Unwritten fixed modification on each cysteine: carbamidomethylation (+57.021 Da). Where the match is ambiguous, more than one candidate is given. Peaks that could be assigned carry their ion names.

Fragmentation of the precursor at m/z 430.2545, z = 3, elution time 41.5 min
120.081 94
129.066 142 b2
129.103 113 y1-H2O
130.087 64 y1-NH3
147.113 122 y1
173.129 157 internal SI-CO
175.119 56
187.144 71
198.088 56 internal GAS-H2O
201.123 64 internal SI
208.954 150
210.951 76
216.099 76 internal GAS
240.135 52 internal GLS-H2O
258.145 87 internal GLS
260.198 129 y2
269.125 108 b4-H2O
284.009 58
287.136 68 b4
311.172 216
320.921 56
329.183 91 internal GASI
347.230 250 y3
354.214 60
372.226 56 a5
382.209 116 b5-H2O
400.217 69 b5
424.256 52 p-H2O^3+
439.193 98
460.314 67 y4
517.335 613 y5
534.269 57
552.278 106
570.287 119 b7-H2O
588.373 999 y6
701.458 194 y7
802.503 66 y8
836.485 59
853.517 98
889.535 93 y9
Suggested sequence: AGASISTLAGLSLK
Conf.: 0.99
Competing matches: nothing close
Elemental formula: C56H101N15O19
Theoretical neutral mass: 1287.7398 Da
Error: +1.4 ppm
Share of listed intensity explained: 76%
Taxon: Homo sapiens
Measured neutral mass: 1287.742 Da

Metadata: Species of origin: Homo sapiens. Peptides were generated by digestion with trypsin. Peptide fragmentation: HCD.